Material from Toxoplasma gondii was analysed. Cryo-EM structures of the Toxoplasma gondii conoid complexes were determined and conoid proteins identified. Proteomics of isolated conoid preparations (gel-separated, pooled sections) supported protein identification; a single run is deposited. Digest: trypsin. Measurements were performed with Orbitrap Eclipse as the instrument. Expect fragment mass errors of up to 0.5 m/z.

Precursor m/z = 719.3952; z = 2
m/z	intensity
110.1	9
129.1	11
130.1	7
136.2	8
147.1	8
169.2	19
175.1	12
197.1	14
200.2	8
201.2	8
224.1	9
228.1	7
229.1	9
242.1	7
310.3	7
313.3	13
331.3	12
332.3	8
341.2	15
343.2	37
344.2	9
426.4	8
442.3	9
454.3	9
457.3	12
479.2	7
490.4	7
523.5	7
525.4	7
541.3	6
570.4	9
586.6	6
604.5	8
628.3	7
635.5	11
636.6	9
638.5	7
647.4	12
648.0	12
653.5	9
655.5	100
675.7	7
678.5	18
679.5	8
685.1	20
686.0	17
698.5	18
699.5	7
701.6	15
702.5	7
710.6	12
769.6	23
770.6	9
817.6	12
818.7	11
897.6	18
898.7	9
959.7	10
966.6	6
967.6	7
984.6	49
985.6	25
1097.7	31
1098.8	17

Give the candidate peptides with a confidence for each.
GSPVLSQAQQVPAR
Assignment confidence: 99%
Lower-ranked matches: none close

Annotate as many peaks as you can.
- 175.1: y1
- 343.2: y3
- 442.3: y4
- 570.4: y5
- 698.5: y6
- 769.6: y7
- 897.6: y8
- 984.6: y9
- 1097.7: y10
- 647.4: y12++
- 242.1: b3
- 341.2: b4
- 454.3: b5
- 541.3: b6
- 228.1: y2-H2O
- 966.6: y9-H2O
- 967.6: y9-NH3
- 638.5: y12-H2O++
- 224.1: b3-H2O
- 523.5: b6-H2O
- 313.3: a4
- 426.4: a5
- 710.6: precursor-H2O++
- 699.5: y6 13C
- 770.6: y7 13C
- 898.7: y8 13C
- 985.6: y9 13C
- 1098.8: y10 13C